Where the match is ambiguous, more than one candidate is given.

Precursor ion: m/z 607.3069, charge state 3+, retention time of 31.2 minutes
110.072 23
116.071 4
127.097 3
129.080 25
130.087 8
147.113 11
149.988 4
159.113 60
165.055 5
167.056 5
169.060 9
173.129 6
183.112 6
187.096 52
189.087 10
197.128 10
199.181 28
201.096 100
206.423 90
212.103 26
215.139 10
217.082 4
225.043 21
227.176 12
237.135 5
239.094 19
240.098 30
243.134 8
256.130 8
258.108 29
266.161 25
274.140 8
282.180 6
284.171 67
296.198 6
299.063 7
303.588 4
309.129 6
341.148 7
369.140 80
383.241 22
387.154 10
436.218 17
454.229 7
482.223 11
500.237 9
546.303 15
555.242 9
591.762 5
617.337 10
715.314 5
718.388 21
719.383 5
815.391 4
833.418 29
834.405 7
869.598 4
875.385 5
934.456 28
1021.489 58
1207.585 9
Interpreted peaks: 110.072 is imm(H), 130.087 is y1-NH3, 147.113 is y1, 169.060 is b2-H2O, 189.087 is internal ST, 199.181 is internal II-CO, 215.139 is internal EI-CO, 217.082 is internal TD, 227.176 is internal II, 237.135 is internal VH, 240.098 is b3-H2O, 243.134 is internal EI, 256.130 is internal SVS-H2O, 258.108 is b3, 266.161 is y2-H2O, 274.140 is internal SVS, 284.171 is y2, 369.140 is b4-H2O, 383.241 is y3, 387.154 is b4, 482.223 is b5-H2O, 500.237 is b5, 546.303 is y4, 617.337 is y5, 718.388 is y6, 815.391 is y7-H2O, 833.418 is y7, 934.456 is y8, 1021.489 is y9, 1207.585 is y11
Call: EGAEIISVSTDTAYVHK
Certainty: 99%
Chemical formula: C79H126N20O29; Calculated mass: 1818.9000 Da; Precursor mass error: -0.6 ppm; Intensity explained: 53%; Protein match: Peroxiredoxin (PFDSM3638_03585, A0A5C0XQA1); Species: Pyrococcus furiosus; Precursor neutral mass: 1818.899 Da

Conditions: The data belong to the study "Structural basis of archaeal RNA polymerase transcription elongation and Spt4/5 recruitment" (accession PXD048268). Sample from Pyrococcus furiosus. The sample: strain: HisOnly; material: His-tag affinity eluate from cell lysate; genotype: plasmid expressing 6xHis-tag only; treatment: pulldown bait: His-tag only (control); time: 12 hours growth; medium: half-strength SME with yeast extract, peptone, pyruvate; setting: 95 °C, anaerobic. Proteins were subjected to digestion with trypsin. MS/MS acquired on Q Exactive HF.